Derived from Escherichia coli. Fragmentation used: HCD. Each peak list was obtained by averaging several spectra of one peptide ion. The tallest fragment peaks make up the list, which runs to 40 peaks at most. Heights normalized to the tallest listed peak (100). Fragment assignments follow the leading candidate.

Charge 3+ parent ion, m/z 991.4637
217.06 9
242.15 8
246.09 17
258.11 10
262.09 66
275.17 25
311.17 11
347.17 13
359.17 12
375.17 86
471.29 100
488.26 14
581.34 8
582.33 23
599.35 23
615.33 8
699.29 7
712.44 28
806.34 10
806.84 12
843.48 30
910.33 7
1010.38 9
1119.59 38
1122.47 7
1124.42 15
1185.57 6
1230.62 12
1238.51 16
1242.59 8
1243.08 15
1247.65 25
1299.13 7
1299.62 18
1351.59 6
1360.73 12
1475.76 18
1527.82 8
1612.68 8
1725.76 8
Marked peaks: 275.17 (y3+) | 471.29 (y5+) | 599.35 (y6+) | 712.44 (y7+) | 843.48 (y8+) | 1119.59 (y10+) | 1247.65 (y11+) | 1360.73 (y12+) | 1475.76 (y13+) | 1185.57 (y22++) | 1243.08 (y23++) | 1299.62 (y24++) | 262.09 (b2+) | 375.17 (b3+) | 488.26 (b4+) | 806.84 (b15++) | 582.33 (y6-NH3+) | 1230.62 (y11-NH3+) | 615.33 (y11-H2O++) | 311.17 (b3-CH4SO+) | 1122.47 (b20-NH3++) | 347.17 (a3+) | 242.15 (int IQ) | 258.11 (int QE)
Putative peptide: M(+15.99)NIIN(+0.98)GGEHADN(+0.98)NVDIQEFMIQPVGAK
Certainty: about even
Alternative assignments: M(+15.99)NIIN(+0.98)GGEHADNN(+0.98)VDIQEFMIQPVGAK (about even)
Localization is not certain.